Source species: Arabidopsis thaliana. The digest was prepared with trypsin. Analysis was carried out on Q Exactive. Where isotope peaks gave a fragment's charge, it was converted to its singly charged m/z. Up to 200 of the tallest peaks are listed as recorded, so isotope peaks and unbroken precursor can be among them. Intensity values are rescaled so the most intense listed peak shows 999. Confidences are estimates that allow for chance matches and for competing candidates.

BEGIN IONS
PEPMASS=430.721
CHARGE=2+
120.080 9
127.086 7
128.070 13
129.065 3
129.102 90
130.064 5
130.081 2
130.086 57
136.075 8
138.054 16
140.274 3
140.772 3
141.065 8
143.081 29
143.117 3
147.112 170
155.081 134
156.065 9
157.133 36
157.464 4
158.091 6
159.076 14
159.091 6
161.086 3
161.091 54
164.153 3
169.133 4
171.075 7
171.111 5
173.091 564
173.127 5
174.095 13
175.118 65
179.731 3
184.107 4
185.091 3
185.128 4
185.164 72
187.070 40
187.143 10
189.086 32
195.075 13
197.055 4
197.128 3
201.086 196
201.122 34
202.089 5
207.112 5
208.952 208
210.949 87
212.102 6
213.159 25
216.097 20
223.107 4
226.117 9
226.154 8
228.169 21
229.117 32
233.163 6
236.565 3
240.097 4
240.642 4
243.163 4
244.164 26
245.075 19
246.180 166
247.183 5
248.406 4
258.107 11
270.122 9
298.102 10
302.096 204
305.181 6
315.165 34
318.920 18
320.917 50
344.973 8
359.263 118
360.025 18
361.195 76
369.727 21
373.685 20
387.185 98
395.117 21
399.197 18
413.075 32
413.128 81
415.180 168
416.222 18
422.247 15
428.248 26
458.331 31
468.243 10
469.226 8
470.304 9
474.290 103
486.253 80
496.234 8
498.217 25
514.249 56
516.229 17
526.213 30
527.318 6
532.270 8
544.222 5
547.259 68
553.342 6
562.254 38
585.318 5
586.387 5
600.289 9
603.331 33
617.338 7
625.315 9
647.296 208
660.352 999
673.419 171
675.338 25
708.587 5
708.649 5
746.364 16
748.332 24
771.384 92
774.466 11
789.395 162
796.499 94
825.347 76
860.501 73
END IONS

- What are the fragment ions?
  129.102 is y1-H2O, 130.086 is y1-NH3, 147.112 is y1, 159.076 is internal EG-CO, 173.091 is a2, 174.095 is a2 iso1, 185.164 is internal LV-CO, 187.070 is internal EG, 201.086 is b2, 201.122 is internal DL-CO, 202.089 is b2 iso1, 213.159 is internal LV, 228.169 is y2-H2O, 229.117 is internal DL, 240.097 is b3-H2O, 245.075 is internal ED, 246.180 is y2, 247.183 is y2 iso1, 258.107 is b3, 302.096 is internal GED, 359.263 is y3, 415.180 is internal GEDL, 474.290 is y4, 585.318 is y5-H2O, 603.331 is y5, 660.352 is y6, 771.384 is y7-H2O, 789.395 is y7

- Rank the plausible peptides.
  {"AEGEDLVK": "almost certain"}

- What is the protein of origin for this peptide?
  T6K12.12 protein (T6K12.12, Q9M8Y2), residues 687 to 694; it is shared, with other genes numbering 4.

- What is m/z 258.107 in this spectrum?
  The peak at m/z 258.107 is b3: the first 3 residues (AEG), charge 1+.